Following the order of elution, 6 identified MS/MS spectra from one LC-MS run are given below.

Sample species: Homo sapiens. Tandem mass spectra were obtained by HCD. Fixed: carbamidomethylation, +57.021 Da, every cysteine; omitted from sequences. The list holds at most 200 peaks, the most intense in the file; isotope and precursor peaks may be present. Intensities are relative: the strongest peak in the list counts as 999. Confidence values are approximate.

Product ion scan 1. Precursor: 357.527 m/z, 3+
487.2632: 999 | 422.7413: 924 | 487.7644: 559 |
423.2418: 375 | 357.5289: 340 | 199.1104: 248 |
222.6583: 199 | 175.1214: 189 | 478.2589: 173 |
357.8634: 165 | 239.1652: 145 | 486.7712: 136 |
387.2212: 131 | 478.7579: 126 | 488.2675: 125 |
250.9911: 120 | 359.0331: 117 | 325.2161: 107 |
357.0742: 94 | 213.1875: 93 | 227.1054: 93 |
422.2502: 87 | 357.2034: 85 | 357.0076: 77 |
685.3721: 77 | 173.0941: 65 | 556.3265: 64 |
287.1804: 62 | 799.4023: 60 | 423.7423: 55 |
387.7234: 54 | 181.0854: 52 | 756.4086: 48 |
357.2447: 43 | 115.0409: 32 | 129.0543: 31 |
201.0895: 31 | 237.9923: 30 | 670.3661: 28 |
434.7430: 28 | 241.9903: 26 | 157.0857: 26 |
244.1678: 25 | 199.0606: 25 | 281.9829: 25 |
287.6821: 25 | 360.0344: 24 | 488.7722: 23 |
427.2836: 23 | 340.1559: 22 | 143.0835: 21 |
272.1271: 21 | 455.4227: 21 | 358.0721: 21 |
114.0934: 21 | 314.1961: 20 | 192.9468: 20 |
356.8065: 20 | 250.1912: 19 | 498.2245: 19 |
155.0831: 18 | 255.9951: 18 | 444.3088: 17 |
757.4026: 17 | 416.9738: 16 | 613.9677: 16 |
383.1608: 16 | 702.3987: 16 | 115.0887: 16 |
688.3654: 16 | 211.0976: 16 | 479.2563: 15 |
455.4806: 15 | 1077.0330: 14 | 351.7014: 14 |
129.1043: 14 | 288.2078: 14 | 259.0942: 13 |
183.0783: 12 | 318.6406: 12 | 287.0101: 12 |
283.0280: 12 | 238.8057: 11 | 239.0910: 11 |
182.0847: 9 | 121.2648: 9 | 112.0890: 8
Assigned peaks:
y1 +R	175.12
y3 +IR	444.31
y3++	222.66
y4++ +Q[+0.9840]	287.18
y5 +E	702.40
y5++	351.70
y6++ +A	387.22
y7++ +A	422.74
y8++ +E	487.26
b2 +PE	227.11
b5 +AAE	498.22
y2-NH3	314.20
y3-NH3	427.28
y4-NH3	556.33
y5-NH3	685.37
y6-NH3	756.41
y8-H2O++	478.26
a2	199.11
parent+++	357.53
int. AA-CO	115.09
int. AA	143.08
int. EA-CO	173.09
int. EA-H2O	183.08
int. EA	201.09
int. EQ[+0.9840]	259.09
int. EAA	272.13
imm R-NH3	112.09
y4++ 13C	287.68
parent+++ 13C	357.86
y6++ 13C	387.72
y7++ 13C	423.24
y7++ 13C2	423.74
y8-H2O++ 13C	478.76
y8-H2O++ 13C2	479.26
y8++ 13C	487.76
y8++ 13C2	488.27
y8++ 13C3	488.77
Top candidate: PEAAEQ[+0.9840]IRR
Probability: 99%
Residues whose order the peaks leave open: I7-R8

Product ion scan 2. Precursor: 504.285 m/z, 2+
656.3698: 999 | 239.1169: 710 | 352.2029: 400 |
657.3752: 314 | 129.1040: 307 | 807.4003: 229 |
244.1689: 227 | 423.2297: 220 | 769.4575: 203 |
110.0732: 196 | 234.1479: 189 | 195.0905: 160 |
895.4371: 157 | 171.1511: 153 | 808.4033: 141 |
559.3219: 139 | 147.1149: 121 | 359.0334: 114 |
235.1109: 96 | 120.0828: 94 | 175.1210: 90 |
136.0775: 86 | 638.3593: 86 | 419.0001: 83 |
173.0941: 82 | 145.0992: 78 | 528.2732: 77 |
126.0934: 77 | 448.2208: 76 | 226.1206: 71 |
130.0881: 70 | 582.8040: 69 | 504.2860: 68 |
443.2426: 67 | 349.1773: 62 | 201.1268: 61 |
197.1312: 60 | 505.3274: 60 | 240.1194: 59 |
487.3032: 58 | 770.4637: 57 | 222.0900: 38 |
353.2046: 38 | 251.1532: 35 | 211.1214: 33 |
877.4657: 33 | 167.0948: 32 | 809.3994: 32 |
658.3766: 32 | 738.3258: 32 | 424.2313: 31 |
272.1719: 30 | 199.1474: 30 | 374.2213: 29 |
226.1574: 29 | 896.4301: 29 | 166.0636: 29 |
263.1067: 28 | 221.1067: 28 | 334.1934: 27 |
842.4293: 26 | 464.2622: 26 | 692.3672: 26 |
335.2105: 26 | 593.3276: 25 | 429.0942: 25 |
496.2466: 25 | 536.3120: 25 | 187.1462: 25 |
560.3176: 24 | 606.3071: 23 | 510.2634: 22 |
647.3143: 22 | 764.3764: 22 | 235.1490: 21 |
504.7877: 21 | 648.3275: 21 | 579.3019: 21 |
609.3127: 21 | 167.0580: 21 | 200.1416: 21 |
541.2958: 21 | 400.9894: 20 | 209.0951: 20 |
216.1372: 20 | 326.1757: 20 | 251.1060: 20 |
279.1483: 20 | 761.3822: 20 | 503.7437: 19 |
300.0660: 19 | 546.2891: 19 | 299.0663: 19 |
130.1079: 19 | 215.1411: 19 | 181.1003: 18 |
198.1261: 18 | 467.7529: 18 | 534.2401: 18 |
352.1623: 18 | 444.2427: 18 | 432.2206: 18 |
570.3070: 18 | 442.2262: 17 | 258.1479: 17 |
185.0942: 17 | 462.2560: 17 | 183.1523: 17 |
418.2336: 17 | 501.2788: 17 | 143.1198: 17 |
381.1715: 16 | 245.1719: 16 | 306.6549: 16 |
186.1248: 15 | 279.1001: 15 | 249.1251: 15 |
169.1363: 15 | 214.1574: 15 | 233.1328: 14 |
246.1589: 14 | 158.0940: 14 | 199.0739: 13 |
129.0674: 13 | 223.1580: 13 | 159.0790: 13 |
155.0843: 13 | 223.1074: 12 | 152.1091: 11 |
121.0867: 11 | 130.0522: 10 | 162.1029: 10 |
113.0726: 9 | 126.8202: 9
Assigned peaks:
y1 +K	147.11
y2 +S	234.15
y3 +D	349.18
y5 +PL	559.32
y6 +P	656.37
y7 +I	769.46
b2 +TH	239.12
b3 +I	352.20
y1-H2O	129.10
y1-NH3	130.09
y2-H2O	216.14
y6-H2O	638.36
b2-H2O	221.11
b3-H2O	334.19
a2	211.12
parent++	504.29
int. HI-CO	223.16
int. HI	251.15
int. PLD	326.18
int. PPLD	423.23
int. PPLDS	510.26
imm H	110.07
y1-H2O 13C	130.11
y2 13C	235.15
b2 13C	240.12
b3 13C	353.20
int. PPLD 13C	424.23
parent++ 13C	504.79
y6 13C	657.38
y6 13C2	658.38
y7 13C	770.46
Top candidate: THIPPLDSK
Probability: 99%
Residues whose order the peaks leave open: T1-H2, P5-L6

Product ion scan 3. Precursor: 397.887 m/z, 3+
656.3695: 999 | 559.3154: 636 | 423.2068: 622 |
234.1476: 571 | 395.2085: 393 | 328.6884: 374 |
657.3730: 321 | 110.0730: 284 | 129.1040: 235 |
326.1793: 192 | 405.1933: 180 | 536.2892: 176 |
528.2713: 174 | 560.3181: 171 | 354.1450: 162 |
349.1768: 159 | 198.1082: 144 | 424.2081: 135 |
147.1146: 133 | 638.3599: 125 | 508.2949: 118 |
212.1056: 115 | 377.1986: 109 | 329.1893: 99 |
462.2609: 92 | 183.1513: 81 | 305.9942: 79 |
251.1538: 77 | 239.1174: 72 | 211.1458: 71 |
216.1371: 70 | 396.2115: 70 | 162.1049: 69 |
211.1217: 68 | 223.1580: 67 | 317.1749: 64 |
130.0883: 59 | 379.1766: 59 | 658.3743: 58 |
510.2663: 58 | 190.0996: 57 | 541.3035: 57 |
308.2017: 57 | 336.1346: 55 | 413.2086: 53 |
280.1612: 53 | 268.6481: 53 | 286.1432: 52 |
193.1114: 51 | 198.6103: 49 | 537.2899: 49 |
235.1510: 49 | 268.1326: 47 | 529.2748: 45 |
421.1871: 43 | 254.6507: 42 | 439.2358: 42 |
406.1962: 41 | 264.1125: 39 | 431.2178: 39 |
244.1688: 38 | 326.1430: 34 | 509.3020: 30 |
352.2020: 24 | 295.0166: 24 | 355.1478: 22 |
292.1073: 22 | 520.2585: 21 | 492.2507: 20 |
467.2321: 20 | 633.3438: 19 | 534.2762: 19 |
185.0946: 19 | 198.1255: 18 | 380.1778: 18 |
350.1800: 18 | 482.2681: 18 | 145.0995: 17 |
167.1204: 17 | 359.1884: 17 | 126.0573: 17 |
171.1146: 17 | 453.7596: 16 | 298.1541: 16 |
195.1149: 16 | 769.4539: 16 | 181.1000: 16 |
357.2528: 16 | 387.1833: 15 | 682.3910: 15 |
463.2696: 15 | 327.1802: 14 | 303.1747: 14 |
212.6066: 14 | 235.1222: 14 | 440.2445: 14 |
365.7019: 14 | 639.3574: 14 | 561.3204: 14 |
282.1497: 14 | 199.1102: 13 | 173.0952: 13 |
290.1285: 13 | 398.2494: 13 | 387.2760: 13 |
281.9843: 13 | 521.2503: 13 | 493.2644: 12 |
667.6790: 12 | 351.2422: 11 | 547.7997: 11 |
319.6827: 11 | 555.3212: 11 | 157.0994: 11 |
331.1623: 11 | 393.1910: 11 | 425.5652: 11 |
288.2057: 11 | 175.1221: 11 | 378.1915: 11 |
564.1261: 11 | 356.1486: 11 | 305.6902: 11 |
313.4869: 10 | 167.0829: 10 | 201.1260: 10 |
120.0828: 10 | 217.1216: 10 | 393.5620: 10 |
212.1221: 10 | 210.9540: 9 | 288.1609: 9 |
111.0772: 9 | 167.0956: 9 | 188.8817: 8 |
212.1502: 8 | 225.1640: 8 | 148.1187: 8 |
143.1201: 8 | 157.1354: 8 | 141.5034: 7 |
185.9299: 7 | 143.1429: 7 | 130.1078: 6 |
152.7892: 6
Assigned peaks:
y1 +K	147.11
y2 +S	234.15
y3 +D	349.18
y4 +L	462.26
y5 +P	559.32
y5++	280.16
y6 +P	656.37
y6++	328.69
y7 +I	769.45
y8++ +H	453.76
y10++ +ST	547.80
b2 +PS	185.09
b3 +T	286.14
b4 +H	423.21
b4++	212.11
b5 +I	536.29
b5++	268.65
b6 +P	633.34
b6++	317.17
b7++ +P	365.70
y1-H2O	129.10
y1-NH3	130.09
y2-H2O	216.14
y2-NH3	217.12
y3-H2O	331.16
y5-H2O	541.30
y6-H2O	638.36
y6-H2O++	319.68
b2-H2O	167.08
b3-H2O	268.13
b4-H2O	405.19
a2	157.10
a4	395.21
a5	508.29
int. PP-CO	167.12
int. IP-CO	183.15
int. PP	195.11
int. TH-CO	211.12
int. IP	211.15
int. HI-CO	223.16
int. TH	239.12
int. HI	251.15
int. IPP	308.20
int. THI	352.20
int. PLDS	413.21
int. STHI	439.24
imm H	110.07
imm H 13C	111.08
y1-H2O 13C	130.11
y1 13C	148.12
int. IP 13C	212.15
b4++ 13C	212.61
y2 13C	235.15
y6++ 13C	329.19
y3 13C	350.18
a4 13C	396.21
b4-H2O 13C	406.20
b4 13C	424.21
a5 13C	509.30
b5 13C	537.29
y5 13C	560.32
y5 13C2	561.32
y6-H2O 13C	639.36
y6 13C	657.37
y6 13C2	658.37
Top candidate: PSTHIPPLDSK
Probability: 99%
Residues whose order the peaks leave open: none

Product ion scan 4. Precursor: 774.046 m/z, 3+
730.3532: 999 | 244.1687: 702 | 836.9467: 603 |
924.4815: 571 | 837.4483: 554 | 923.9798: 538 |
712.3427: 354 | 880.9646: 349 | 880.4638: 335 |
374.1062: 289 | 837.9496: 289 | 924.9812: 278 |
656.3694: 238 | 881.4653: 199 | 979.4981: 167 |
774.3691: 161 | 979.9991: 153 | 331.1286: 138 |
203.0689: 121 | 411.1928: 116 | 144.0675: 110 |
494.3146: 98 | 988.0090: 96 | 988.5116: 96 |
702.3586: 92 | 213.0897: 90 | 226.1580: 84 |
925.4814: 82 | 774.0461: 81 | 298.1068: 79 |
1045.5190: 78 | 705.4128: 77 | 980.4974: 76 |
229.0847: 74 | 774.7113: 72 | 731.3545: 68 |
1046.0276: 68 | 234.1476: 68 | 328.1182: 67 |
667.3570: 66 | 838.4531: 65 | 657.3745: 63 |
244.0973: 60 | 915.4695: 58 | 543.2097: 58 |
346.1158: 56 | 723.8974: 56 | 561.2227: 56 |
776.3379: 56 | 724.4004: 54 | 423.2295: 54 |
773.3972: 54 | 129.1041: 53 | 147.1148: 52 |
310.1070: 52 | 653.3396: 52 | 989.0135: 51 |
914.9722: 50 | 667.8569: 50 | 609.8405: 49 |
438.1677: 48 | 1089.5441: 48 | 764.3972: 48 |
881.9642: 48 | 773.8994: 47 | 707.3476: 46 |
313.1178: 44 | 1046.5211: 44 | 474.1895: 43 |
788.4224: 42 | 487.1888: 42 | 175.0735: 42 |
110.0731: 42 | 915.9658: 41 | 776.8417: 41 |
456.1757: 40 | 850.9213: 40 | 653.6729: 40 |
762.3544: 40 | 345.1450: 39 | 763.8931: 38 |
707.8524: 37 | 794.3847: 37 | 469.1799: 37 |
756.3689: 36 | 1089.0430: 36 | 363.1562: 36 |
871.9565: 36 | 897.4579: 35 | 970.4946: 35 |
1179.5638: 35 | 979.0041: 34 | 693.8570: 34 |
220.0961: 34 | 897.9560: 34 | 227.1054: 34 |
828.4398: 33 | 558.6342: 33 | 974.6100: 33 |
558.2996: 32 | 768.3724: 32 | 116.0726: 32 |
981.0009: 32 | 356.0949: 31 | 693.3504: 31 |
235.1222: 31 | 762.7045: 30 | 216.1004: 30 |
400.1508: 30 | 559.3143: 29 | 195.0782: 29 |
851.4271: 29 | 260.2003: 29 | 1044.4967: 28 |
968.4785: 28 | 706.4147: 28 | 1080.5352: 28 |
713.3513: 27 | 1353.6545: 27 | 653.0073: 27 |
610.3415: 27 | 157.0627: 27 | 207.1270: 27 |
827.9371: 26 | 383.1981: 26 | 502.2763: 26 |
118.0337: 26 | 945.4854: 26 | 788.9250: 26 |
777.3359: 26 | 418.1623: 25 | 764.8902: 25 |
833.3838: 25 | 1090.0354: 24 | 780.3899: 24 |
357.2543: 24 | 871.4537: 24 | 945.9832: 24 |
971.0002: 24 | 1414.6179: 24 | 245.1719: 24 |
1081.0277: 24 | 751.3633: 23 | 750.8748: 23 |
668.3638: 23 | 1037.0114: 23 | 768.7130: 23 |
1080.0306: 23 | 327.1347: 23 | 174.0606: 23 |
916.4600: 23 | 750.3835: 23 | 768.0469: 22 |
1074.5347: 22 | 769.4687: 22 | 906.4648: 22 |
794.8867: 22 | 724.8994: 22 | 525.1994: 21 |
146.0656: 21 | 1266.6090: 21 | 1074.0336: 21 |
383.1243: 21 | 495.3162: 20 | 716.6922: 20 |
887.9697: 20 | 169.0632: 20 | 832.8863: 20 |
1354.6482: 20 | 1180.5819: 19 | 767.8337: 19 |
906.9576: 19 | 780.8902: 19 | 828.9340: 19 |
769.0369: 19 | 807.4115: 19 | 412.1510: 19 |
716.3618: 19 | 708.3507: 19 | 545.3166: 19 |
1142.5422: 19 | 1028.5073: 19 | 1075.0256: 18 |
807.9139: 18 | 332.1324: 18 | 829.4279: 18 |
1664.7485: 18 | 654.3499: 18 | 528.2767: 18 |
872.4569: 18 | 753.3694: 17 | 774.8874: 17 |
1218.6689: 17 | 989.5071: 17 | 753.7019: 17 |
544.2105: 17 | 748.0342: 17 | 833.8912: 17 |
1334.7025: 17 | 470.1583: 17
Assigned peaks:
y1 +K	147.11
y2 +L	260.20
y4 +PH	494.31
y6 +PN	705.41
y8 +RI	974.61
y9++ +D	545.32
y10 +E	1218.67
y10++	609.84
y11++ +D	667.36
y12++ +I	723.90
y13++ +E	788.42
y14++ +P	836.95
y15++ +S	880.46
y16++ +S	923.98
y17++ +Q	988.01
y18++ +D	1045.52
y19++ +S	1089.04
b1 +[+42.0106]-T	144.07
b4 +SDQ	474.19
b5 +S	561.22
y1-H2O	129.10
y14-H2O++	827.94
y14-NH3++	828.44
y15-H2O++	871.45
y15-NH3++	871.96
y16-H2O++	914.97
y17-H2O++	979.00
y17-NH3++	979.50
y18-NH3++	1037.01
y19-H2O++	1080.03
b2-H2O	213.09
b3-H2O	328.12
b4-H2O	456.18
b5-H2O	543.21
a1	116.07
parent-H2O+++	768.05
parent+++	774.05
int. SDQ-H2O	313.12
int. SDQ	331.13
int. SDQS	418.16
imm H	110.07
int. SDQ 13C	332.13
y4 13C	495.32
b5-H2O 13C	544.21
y10++ 13C	610.34
y11++ 13C	667.86
y11++ 13C2	668.36
y6 13C	706.41
y12++ 13C	724.40
y12++ 13C2	724.90
y13++ 13C	788.93
y14-NH3++ 13C	828.93
y14++ 13C	837.45
y14++ 13C2	837.95
y14++ 13C3	838.45
y15-NH3++ 13C	872.46
y15++ 13C	880.96
y15++ 13C2	881.47
y15++ 13C3	881.96
y16-H2O++ 13C	915.47
y16-H2O++ 13C2	915.97
y16-H2O++ 13C3	916.46
y16++ 13C	924.48
y16++ 13C2	924.98
y16++ 13C3	925.48
y17-NH3++ 13C	980.00
y17-NH3++ 13C2	980.50
y17-NH3++ 13C3	981.00
y17++ 13C	988.51
y17++ 13C2	989.01
y17++ 13C3	989.51
y18++ 13C	1046.03
y18++ 13C2	1046.52
y19-H2O++ 13C	1080.54
y19-H2O++ 13C2	1081.03
y19++ 13C	1089.54
Top candidate: [+42.0106]-TSDQSSPEIDEDRIPNPHLK
Probability: 99%
Residues whose order the peaks leave open: R13-I14, P15-N16, P17-H18

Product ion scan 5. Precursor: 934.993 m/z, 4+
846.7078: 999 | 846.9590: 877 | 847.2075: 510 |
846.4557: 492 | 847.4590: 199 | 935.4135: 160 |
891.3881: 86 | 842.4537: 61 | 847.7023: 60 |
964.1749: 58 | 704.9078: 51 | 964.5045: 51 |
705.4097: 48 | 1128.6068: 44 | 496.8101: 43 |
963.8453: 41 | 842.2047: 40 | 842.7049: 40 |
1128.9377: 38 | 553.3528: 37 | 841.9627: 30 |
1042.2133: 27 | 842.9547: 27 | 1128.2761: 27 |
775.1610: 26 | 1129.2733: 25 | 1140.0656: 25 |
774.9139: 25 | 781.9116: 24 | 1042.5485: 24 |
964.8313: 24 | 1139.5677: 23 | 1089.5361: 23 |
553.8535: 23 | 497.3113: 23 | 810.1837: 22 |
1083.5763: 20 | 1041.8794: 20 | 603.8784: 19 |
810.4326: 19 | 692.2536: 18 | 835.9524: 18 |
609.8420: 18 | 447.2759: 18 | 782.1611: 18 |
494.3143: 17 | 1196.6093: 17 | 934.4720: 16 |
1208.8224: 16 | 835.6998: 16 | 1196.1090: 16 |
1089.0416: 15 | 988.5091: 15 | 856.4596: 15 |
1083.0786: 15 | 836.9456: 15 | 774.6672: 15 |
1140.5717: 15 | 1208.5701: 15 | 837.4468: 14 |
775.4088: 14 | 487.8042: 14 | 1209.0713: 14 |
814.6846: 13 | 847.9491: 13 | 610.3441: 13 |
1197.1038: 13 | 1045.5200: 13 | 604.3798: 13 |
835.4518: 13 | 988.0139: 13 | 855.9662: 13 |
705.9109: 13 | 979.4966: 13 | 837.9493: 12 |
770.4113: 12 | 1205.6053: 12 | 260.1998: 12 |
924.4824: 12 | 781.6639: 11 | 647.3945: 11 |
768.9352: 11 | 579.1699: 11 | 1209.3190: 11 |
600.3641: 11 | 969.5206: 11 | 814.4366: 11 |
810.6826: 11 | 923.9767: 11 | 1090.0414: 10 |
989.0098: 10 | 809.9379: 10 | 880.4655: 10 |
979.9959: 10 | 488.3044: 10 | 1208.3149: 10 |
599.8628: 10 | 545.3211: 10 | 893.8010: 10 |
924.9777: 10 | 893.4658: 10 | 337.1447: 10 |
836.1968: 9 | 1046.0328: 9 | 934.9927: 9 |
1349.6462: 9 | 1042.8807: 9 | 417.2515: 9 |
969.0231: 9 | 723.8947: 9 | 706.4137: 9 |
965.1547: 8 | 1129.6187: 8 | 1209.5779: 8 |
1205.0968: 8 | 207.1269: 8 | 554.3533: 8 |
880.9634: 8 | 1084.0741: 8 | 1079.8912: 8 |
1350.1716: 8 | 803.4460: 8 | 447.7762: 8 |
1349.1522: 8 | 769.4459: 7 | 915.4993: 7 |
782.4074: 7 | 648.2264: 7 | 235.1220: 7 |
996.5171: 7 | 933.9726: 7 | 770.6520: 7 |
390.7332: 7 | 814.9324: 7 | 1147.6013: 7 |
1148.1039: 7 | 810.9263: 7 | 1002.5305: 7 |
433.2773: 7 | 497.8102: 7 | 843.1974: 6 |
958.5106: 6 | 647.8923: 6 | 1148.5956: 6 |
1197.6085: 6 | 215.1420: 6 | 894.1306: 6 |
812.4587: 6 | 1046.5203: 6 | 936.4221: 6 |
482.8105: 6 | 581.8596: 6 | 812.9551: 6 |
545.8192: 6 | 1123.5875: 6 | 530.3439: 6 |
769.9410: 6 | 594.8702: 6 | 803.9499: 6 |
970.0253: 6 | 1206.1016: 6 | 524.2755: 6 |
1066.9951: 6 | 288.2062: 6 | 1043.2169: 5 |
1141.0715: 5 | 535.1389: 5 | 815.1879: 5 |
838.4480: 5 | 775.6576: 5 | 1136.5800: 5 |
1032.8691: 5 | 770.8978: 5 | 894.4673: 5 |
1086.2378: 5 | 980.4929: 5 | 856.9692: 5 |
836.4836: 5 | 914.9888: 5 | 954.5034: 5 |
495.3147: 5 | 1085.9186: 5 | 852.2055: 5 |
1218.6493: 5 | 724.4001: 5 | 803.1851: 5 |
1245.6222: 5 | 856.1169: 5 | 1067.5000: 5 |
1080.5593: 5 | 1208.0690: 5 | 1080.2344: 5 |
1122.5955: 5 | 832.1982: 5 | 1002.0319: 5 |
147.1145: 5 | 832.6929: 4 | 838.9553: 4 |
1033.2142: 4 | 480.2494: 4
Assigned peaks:
y1 +K	147.11
y2 +L	260.20
y4 +PH	494.31
y8++	487.80
y9++ +D	545.32
y10++ +E	609.84
y12++ +ID	723.89
y14++ +PE	836.95
y15++ +S	880.47
y16++ +S	923.98
y17++ +Q	988.01
y18++ +D	1045.52
y19++ +S	1089.04
y20++ +T	1139.57
y21++ +L	1196.11
y30+++	1128.28
y30++++	846.46
y17-NH3++	979.50
y8++ 13C	488.30
y4 13C	495.31
y9++ 13C	545.82
y10++ 13C	610.34
y12++ 13C	724.40
y14++ 13C	837.45
y14++ 13C2	837.95
y14++ 13C3	838.45
y30++++ 13C	846.71
y30++++ 13C2	846.96
y30++++ 13C3	847.21
y15++ 13C	880.96
y16++ 13C	924.48
y16++ 13C2	924.98
y17-NH3++ 13C	980.00
y17-NH3++ 13C2	980.49
y17++ 13C	988.51
y17++ 13C2	989.01
y19++ 13C	1089.54
y19++ 13C2	1090.04
y30+++ 13C	1128.61
y30+++ 13C2	1128.94
y30+++ 13C3	1129.27
y20++ 13C	1140.07
y20++ 13C2	1140.57
y20++ 13C3	1141.07
y21++ 13C	1196.61
y21++ 13C2	1197.10
y21++ 13C3	1197.61
Top candidate: [+42.0106]-RRRRPTPATLVLTSDQSSPEIDEDRIPNPHLK
Probability: 90%
Residues whose order the peaks leave open: R1-R2, R3-V11, P19-E20, I21-D22, R25-N28, P29-H30

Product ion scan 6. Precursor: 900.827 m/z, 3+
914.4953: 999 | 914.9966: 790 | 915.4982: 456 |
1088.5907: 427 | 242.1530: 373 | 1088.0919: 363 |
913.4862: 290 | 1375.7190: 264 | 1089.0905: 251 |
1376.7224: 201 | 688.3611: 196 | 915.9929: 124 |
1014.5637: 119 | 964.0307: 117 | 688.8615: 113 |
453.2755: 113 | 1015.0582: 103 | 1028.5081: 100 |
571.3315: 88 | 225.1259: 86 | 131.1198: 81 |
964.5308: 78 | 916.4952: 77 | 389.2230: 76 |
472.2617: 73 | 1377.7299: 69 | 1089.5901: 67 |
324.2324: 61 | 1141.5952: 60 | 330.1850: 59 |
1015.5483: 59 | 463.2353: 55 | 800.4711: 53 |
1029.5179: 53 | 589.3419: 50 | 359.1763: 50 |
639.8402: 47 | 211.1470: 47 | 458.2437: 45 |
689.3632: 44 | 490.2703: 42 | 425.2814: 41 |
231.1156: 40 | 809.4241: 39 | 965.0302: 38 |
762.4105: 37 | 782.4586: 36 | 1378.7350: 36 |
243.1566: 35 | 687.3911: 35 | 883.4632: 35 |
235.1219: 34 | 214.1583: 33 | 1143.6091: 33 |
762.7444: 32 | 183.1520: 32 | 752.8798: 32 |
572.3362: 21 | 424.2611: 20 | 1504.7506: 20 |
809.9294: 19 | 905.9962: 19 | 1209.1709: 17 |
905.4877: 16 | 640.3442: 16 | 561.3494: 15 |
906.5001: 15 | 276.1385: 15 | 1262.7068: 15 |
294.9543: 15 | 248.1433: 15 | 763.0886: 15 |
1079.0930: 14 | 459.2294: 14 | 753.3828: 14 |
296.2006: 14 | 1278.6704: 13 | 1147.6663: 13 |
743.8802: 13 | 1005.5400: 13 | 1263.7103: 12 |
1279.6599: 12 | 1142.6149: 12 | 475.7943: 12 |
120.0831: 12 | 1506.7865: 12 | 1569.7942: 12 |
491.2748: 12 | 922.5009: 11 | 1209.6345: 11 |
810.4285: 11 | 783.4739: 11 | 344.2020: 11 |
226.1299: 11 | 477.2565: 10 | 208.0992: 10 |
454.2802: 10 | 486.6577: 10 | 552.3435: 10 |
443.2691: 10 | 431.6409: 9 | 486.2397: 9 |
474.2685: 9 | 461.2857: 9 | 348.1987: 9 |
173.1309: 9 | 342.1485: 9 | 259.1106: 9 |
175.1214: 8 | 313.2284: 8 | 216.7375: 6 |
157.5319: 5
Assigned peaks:
y1 +R	175.12
y6	687.39
y6++	344.20
y8 +PE	913.49
y9 +D	1028.51
y10 +L	1141.60
y11 +H	1278.67
y11++	639.84
y12 +P	1375.72
y12++	688.36
y13 +E	1504.75
y13++	752.88
y14++ +L	809.42
y16++ +PL	914.50
y17++ +V	964.03
y18++ +T	1014.56
y19++ +F	1088.09
y13-H2O++	743.88
y16-H2O++	905.49
y18-H2O++	1005.54
y19-H2O++	1079.09
y20-NH3++	1143.61
int. PL-CO	183.15
int. PL	211.15
int. IQ-CO	214.16
int. PH	235.12
int. IQ	242.15
int. QF-CO	248.14
int. QF	276.14
int. PLL	324.23
int. FTV-H2O	330.19
int. FTV	348.20
int. IQF	389.22
int. PLLE	453.28
int. PHLD	463.24
int. IQFT	490.27
imm F	120.08
int. IQ 13C	243.16
int. PLLE 13C	454.28
int. IQFT 13C	491.27
y11++ 13C	640.34
y12++ 13C	688.86
y12++ 13C2	689.36
y13++ 13C	753.38
y14++ 13C	809.93
y14++ 13C2	810.43
y16-H2O++ 13C	906.00
y16-H2O++ 13C2	906.50
y16++ 13C	915.00
y16++ 13C2	915.50
y16++ 13C3	915.99
y17++ 13C	964.53
y17++ 13C2	965.03
y18++ 13C	1015.06
y9 13C	1029.52
y19++ 13C	1088.59
y19++ 13C2	1089.09
y19++ 13C3	1089.59
y12 13C	1376.72
y12 13C2	1377.73
y12 13C3	1378.74
Top candidate: RKIQFTVPLLEPHLDPEAAEQIR
Probability: 90%
Residues whose order the peaks leave open: R1-Q4, P8-L9, P16-E17, A18-I22